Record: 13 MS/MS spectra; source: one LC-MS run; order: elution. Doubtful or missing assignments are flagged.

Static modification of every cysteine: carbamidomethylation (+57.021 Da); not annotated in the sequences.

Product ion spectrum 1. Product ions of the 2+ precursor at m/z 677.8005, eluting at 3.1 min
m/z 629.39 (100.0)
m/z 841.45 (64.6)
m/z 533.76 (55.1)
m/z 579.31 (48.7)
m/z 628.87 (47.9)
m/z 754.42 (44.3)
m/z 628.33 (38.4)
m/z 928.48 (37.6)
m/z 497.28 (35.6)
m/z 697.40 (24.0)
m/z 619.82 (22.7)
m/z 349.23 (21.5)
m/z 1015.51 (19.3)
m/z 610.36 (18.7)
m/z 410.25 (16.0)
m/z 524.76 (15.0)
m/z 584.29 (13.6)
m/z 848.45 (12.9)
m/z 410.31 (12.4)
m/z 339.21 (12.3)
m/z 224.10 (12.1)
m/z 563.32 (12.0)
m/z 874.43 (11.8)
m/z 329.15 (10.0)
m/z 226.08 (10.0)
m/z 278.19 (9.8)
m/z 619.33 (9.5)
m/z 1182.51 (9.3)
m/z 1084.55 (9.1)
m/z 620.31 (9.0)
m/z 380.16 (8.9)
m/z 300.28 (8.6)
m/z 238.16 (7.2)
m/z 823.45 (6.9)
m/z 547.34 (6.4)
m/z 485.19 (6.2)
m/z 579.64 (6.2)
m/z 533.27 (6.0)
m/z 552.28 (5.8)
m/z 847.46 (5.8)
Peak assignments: 841.45 y9; 754.42 y8; 928.48 y10; 497.28 y5; 697.40 y7; 1015.51 y11; 610.36 y6; 410.25 y4; 339.21 y3; 329.15 b4-H3PO4; 1182.51 y12; 1084.55 y12-H3PO4; 238.16 y2; 823.45 y9-H2O
ID: ATS(ph)SSSGSLSATGR(+6) (0.80); alternatively AT(ph)SSSSGSLSATGR(+6) (0.15)
Species: Homo sapiens
Neutral mass: 1353.586 Da

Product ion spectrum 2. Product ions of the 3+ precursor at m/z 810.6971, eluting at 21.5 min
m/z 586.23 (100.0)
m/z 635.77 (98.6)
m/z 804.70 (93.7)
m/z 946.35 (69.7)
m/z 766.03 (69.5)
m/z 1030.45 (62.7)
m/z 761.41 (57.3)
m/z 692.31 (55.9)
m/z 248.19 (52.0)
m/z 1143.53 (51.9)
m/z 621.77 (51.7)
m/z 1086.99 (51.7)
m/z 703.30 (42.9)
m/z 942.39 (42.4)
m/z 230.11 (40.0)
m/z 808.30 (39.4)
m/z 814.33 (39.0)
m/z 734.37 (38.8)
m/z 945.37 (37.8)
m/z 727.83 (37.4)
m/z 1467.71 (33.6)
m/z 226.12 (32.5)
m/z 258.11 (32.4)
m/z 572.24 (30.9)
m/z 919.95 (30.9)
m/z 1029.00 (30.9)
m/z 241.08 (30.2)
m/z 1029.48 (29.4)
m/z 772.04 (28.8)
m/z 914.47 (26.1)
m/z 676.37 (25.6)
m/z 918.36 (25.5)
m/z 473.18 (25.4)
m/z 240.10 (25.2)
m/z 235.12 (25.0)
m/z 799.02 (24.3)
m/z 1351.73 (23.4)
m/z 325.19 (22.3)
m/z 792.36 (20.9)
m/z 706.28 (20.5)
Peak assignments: 586.23 b10-NH3 2+; 635.77 b11-NH3 2+; 804.70 p-H2O 3+; 946.35 b8-NH3; 1030.45 y10; 692.31 b12-NH3 2+; 248.19 y2; 1143.53 y11; 1086.99 y20 2+; 703.30 y7; 942.39 y9-NH3; 230.11 a2; 808.30 b7-H2O; 814.33 y8-NH3; 734.37 y14 2+; 945.37 b8-H2O; 727.83 b13-NH3 2+; 1467.71 y14; 226.12 PQ internal; 258.11 b2; 919.95 y17 2+; 241.08 b2-NH3; 914.47 y18-H3PO4 2+; 473.18 b8-H2O 2+; 240.10 b2-H2O; 235.12 PH internal; 325.19 PQV internal
ID: QESCSPHHPQVLAQQGSGSS(ph)PK(+4) (0.70); alternatively QESCSPHHPQVLAQQGSGS(ph)SPK(+4) (0.10); alternatively QESCSPHHPQVLAQQGS(ph)GSSPK(+4) (0.05)
Species: Homo sapiens
Neutral mass: 2429.069 Da

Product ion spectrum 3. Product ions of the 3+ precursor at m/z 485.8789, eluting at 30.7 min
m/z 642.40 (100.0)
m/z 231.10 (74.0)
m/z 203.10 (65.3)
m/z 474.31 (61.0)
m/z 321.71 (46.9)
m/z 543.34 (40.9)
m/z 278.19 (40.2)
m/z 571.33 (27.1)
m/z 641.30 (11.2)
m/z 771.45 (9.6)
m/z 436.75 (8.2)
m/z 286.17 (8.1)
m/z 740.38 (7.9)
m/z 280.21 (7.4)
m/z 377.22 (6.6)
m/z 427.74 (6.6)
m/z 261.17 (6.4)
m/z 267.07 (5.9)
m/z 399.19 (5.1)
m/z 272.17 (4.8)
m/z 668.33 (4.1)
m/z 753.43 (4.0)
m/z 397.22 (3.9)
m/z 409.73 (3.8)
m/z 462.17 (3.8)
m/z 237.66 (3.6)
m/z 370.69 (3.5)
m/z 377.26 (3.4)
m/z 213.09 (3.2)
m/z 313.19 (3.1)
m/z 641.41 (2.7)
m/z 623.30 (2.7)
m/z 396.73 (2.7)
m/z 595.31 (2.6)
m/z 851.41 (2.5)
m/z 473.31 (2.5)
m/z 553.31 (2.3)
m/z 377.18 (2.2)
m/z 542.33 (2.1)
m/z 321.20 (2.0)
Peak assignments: none made
ID: no peptide assigned
Neutral mass: 1454.615 Da

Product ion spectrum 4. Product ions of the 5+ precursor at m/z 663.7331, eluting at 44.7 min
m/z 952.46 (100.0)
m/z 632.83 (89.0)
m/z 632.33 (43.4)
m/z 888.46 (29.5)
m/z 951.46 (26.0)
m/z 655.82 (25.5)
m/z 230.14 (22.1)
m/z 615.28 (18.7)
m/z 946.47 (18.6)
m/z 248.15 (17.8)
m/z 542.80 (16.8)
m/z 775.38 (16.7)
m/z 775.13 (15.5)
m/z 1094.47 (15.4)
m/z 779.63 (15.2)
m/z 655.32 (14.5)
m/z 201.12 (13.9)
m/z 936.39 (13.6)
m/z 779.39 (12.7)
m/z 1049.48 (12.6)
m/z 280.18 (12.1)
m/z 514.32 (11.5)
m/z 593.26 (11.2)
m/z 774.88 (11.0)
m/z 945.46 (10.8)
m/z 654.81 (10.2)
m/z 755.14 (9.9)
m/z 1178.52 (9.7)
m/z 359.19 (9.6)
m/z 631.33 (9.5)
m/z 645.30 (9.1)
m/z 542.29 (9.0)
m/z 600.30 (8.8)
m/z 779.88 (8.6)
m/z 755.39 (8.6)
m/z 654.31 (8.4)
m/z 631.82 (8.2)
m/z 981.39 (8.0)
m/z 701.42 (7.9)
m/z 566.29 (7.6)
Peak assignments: none made
ID: no reliable match
Neutral mass: 3313.629 Da

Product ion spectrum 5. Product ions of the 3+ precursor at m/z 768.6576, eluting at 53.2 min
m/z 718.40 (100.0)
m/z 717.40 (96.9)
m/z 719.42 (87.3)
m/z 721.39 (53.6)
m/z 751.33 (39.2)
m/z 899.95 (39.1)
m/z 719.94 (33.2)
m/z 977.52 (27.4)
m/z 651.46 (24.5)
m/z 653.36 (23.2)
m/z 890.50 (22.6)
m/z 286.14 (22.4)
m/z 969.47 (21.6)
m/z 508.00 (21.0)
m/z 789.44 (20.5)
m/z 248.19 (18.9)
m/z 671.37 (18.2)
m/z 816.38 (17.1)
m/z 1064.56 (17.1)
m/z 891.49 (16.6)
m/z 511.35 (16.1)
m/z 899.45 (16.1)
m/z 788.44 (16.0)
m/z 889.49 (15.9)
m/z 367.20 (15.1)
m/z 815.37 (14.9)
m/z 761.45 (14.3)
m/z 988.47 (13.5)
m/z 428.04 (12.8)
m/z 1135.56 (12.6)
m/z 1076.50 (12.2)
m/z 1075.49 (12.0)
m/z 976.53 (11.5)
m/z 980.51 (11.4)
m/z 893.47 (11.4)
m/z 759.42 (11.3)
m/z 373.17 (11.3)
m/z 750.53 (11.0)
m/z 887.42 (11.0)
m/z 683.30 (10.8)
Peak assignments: 651.46 y6; 248.19 y2; 899.45 y17-H3PO4 2+; 750.53 y7
ID: SGS(ph)PSDNS(ph)GAEEM(ox)EVSLAK(+4)PK(+4) (0.20); alternatively SGS(ph)PS(ph)DNSGAEEM(ox)EVSLAK(+4)PK(+4) (0.15); alternatively S(ph)GSPS(ph)DNSGAEEM(ox)EVSLAK(+4)PK(+4) (0.10); alternatively S(ph)GSPSDNS(ph)GAEEM(ox)EVSLAK(+4)PK(+4) (0.10)
Neutral mass: 2302.951 Da

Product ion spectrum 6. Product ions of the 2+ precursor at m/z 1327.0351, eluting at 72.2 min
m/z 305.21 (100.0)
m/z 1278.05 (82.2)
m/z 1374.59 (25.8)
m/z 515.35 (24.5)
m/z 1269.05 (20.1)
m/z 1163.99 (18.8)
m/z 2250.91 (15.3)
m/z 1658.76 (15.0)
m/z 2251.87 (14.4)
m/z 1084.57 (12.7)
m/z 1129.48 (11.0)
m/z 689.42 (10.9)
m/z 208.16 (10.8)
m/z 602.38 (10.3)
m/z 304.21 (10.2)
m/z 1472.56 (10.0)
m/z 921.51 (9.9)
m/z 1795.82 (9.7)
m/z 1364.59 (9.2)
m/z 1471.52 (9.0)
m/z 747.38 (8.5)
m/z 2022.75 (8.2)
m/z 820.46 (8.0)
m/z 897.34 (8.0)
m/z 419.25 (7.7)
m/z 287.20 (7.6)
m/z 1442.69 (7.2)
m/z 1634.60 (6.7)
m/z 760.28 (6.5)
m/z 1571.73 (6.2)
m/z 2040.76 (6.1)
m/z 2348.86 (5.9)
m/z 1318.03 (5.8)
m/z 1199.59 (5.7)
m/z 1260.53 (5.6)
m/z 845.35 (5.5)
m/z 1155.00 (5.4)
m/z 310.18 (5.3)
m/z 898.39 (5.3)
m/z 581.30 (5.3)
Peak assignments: 305.21 y3; 1278.05 p-H3PO4 2+; 515.35 y5; 1163.99 y21-H3PO4 2+; 2250.91 b20-H3PO4; 1658.76 y15; 1084.57 y10; 1129.48 y20 2+; 689.42 y7; 208.16 y2; 602.38 y6; 921.51 y9; 1795.82 y16; 1471.52 b13-H3PO4; 820.46 y8; 897.34 b8-H3PO4; 287.20 y3-H2O; 1442.69 y13; 1634.60 b14-H3PO4; 760.28 b7-H3PO4; 1571.73 y14; 2040.76 b18-H3PO4; 2348.86 b20; 1318.03 p-H2O 2+; 1199.59 y11
ID: LDS(ph)SEMDHSENEDYTMSSPLPGK(+4) (0.80); alternatively LDSS(ph)EMDHSENEDYTMSSPLPGK(+4) (0.20)
Species: Homo sapiens
Neutral mass: 2652.056 Da

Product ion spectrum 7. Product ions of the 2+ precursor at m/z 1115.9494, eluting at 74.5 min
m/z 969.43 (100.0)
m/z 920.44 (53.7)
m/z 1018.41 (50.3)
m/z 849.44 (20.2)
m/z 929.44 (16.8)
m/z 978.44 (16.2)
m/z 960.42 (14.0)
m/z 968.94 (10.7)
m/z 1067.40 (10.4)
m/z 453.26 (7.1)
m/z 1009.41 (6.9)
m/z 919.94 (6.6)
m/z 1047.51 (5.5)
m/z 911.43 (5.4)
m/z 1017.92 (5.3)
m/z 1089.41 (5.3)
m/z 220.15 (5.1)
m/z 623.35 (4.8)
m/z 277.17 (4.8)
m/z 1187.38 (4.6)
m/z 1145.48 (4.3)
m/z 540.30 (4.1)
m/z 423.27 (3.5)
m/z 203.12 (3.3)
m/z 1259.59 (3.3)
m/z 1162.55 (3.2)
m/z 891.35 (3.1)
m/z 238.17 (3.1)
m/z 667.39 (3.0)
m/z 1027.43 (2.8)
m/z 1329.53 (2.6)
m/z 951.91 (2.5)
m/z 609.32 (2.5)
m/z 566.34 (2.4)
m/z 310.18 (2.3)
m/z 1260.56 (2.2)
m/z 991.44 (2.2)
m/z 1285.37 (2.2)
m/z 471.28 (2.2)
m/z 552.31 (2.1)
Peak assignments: 453.26 y4; 1259.59 y11-H2O; 238.17 y2; 667.39 y6; 566.34 y5; 1260.56 y11-NH3
ID: NS(ph)ADDEELTNDS(ph)LTLSQSK(+4) (0.40); alternatively NSADDEELT(ph)NDS(ph)LTLSQSK(+4) (0.10); alternatively NS(ph)ADDEELT(ph)NDSLTLSQSK(+4) (0.05)
Neutral mass: 2229.884 Da

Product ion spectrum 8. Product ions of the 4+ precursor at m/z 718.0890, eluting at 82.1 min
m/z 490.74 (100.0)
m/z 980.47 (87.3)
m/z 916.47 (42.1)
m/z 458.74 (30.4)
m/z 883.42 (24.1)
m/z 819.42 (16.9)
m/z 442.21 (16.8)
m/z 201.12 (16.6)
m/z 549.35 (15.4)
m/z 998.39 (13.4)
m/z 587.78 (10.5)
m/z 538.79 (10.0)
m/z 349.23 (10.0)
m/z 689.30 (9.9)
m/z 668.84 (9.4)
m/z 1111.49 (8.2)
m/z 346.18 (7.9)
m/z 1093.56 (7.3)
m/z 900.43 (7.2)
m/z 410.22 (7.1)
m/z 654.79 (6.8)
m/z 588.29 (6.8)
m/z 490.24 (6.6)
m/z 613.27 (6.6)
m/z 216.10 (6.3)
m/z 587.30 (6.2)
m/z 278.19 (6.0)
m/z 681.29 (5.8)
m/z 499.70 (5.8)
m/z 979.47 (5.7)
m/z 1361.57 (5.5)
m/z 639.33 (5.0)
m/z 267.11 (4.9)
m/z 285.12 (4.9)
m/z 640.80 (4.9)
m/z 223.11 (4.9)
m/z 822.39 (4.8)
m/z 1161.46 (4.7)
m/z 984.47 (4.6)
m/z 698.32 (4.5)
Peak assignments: 490.74 y8 2+; 980.47 y8; 916.47 y8-CH4SO; 458.74 y8-CH4SO 2+; 883.42 y7; 819.42 y7-CH4SO; 442.21 y7 2+; 201.12 b2; 346.18 b3-H2O; 1093.56 y9; 410.22 y7-CH4SO 2+; 216.10 NT internal; 681.29 b12 2+; 1361.57 b12; 639.33 y5
ID: LSYPPHSVS(ph)PTDINTSLPPM(ox)SSFHR(+6) (0.65); alternatively LSYPPHS(ph)VSPTDINTSLPPM(ox)SSFHR(+6) (0.15)
Neutral mass: 2868.327 Da

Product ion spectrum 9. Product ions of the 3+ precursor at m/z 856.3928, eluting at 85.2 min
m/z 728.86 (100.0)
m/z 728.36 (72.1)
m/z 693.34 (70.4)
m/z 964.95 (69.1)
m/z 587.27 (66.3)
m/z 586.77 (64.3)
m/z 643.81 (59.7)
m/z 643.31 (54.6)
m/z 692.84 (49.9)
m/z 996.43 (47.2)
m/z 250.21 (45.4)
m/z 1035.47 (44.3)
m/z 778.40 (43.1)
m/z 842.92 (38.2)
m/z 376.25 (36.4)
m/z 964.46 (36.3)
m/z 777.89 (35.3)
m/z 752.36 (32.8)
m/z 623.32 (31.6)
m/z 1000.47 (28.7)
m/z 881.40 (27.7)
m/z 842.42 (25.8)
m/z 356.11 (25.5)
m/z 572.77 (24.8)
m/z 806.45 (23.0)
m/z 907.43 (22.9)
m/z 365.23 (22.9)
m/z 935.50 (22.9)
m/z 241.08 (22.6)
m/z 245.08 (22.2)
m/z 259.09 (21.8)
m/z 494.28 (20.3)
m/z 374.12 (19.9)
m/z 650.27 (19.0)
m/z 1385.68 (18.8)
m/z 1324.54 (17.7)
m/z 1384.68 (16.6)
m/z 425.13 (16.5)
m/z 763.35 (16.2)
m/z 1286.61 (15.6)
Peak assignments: 376.25 y3; 806.45 y7; 935.50 y8
ID: TAVQY(ph)IESSDSEEIETSELPQK(+4) (0.30); alternatively TAVQYIESSDS(ph)EEIETSELPQK(+4) (0.10); alternatively TAVQYIES(ph)SDSEEIETSELPQK(+4) (0.05); alternatively TAVQYIESS(ph)DSEEIETSELPQK(+4) (0.05)
Neutral mass: 2566.157 Da

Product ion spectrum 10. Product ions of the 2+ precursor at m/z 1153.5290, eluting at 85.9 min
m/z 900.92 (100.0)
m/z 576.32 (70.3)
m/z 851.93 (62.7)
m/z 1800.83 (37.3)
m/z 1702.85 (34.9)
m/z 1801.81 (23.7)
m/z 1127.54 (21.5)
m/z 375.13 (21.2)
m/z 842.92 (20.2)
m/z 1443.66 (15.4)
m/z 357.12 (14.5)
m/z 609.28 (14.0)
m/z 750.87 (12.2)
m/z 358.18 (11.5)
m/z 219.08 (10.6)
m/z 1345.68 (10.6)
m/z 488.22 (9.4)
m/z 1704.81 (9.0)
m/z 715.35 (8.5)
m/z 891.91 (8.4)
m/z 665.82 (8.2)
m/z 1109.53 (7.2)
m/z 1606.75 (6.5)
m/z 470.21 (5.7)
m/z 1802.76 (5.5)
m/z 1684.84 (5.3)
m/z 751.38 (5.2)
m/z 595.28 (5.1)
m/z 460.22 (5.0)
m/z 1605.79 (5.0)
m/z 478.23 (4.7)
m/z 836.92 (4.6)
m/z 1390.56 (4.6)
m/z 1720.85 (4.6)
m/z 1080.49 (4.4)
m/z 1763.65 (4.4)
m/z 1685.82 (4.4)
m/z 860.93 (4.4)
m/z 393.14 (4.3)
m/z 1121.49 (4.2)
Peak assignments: 900.92 y18 2+; 576.32 y6; 851.93 y18-H3PO4 2+; 1800.83 y18; 1702.85 y18-H3PO4; 375.13 b4-H2O; 1443.66 y15; 358.18 PPY internal; 219.08 b2; 1345.68 y15-H3PO4; 488.22 b5-H2O; 891.91 y18-H2O 2+; 1605.79 y17-H3PO4; 393.14 b4
ID: SMSSIPPYPASSLASSS(ph)PPGSGR(+6) (0.40); alternatively SMSSIPPYPASSLAS(ph)SSPPGSGR(+6) (0.30); alternatively SMSSIPPYPASSLASS(ph)SPPGSGR(+6) (0.10); alternatively SMSSIPPYPASS(ph)LASSSPPGSGR(+6) (0.05)
Species: Homo sapiens
Neutral mass: 2305.043 Da

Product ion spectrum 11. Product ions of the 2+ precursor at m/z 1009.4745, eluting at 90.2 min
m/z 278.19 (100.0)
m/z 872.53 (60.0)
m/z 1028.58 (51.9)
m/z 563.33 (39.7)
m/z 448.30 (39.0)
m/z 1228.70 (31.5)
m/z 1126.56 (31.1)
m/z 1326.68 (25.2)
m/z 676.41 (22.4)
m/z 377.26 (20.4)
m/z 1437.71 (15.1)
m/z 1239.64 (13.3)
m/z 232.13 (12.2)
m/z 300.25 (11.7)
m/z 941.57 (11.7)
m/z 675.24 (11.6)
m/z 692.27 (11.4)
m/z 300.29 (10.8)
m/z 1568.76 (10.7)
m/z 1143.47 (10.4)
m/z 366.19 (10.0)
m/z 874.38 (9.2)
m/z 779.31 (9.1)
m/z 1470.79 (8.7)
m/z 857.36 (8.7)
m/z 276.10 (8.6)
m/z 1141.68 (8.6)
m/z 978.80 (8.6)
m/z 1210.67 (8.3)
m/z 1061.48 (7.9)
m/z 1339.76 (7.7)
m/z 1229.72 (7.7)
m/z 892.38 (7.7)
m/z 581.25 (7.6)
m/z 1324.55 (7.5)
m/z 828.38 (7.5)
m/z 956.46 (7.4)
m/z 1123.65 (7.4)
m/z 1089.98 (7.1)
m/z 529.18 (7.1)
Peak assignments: 278.19 y2; 872.53 y8; 1028.58 y10-H3PO4; 563.33 y5; 448.30 y4; 1228.70 y12-H3PO4; 1126.56 y10; 1326.68 y12; 676.41 y6; 377.26 y3; 1437.71 y13-NH3; 1239.64 y11; 675.24 b7-NH3; 692.27 b7; 1568.76 y14; 874.38 b9-H2O; 1470.79 y14-H3PO4; 276.10 b3; 1141.68 y11-H3PO4; 892.38 b9; 828.38 b9-CH4SO
ID: AGM(ox)SSNQSISS(ph)PVLDAVPR(+6) (0.95)
Species: Homo sapiens
Neutral mass: 2016.934 Da
Stretches of unproven order: A1-M3, N6-Q7, S10-S11, P12-V13, P18-R19

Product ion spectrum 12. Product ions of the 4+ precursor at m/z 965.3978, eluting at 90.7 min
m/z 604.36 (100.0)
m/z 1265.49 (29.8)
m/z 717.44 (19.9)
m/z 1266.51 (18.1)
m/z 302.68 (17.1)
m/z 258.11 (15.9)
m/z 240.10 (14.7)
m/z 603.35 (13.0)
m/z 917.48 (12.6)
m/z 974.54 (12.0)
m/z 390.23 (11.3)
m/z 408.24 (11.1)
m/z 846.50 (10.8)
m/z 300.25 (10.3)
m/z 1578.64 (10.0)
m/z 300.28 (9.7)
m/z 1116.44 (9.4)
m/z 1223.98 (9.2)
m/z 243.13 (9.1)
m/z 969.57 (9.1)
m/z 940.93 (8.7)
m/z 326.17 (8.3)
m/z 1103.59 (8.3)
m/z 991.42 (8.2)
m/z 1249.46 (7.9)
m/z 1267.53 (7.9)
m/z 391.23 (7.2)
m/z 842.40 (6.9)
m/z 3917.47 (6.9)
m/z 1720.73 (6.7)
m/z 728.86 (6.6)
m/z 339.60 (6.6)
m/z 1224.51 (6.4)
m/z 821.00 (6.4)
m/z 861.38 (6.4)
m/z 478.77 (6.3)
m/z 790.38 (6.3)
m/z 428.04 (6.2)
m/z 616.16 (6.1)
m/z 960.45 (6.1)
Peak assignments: 604.36 y5; 1265.49 b11; 717.44 y6; 302.68 y5 2+; 258.11 EQ internal; 240.10 EQ-H2O internal; 974.54 y8; 390.23 y3-H2O; 408.24 y3; 846.50 y7; 1578.64 b14; 243.13 EI internal; 326.17 PVE internal; 1103.59 y9; 991.42 b9; 1720.73 b16; 478.77 y8-H2O 2+
ID: NGFPHPEPDCNPSEAASEES(ph)NS(ph)EIEQEIPVEQK(+4) (0.30); alternatively NGFPHPEPDCNPSEAAS(ph)EESNS(ph)EIEQEIPVEQK(+4) (0.25); alternatively NGFPHPEPDCNPSEAAS(ph)EES(ph)NSEIEQEIPVEQK(+4) (0.20); alternatively NGFPHPEPDCNPS(ph)EAASEESNS(ph)EIEQEIPVEQK(+4) (0.05)
Neutral mass: 3857.562 Da

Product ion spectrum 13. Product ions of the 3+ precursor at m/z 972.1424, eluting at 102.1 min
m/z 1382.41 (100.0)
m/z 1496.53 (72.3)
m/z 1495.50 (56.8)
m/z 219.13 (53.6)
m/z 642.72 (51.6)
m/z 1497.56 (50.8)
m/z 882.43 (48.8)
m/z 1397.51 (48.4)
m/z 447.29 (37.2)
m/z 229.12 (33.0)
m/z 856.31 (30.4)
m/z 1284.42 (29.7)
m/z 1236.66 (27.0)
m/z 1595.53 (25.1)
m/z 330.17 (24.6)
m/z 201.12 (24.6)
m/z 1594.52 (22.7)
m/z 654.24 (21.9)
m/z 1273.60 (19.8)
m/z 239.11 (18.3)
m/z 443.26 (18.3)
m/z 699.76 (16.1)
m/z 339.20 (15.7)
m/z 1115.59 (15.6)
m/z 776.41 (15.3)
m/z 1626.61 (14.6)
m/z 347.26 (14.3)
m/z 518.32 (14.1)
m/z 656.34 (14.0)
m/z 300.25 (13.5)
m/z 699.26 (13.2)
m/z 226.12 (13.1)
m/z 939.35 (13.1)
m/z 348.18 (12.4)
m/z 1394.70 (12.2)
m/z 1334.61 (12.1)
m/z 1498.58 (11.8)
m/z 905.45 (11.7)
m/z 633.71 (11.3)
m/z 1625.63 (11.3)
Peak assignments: 447.29 y4; 201.12 b2; 1115.59 y10; 776.41 y7; 518.32 y5; 656.34 b7; 905.45 y8
ID: LSAQGQAISVVGSLSSM(ox)S(ph)PLEEEAPQAK(+4) (0.55); alternatively LSAQGQAISVVGSLSS(ph)M(ox)SPLEEEAPQAK(+4) (0.10); alternatively LSAQGQAISVVGSLS(ph)SM(ox)SPLEEEAPQAK(+4) (0.10); alternatively LSAQGQAIS(ph)VVGSLSSM(ox)SPLEEEAPQAK(+4) (0.10)
Species: Homo sapiens
Neutral mass: 2913.405 Da

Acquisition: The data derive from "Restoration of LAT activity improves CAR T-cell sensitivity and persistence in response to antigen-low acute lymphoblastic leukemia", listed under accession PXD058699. Taxon: Homo sapiens. The sample: strain: Jurkat (CD22BBz CAR clone) co-incubated with NALM6; material: cells; time: 15 min co-incubation; extract: phosphopeptides (TiO2 and Fe-NTA enrichment); fraction: high pH fraction 5. Digestion enzyme: trypsin. Note that the data were acquired on Q Exactive HF-X with HCD fragmentation.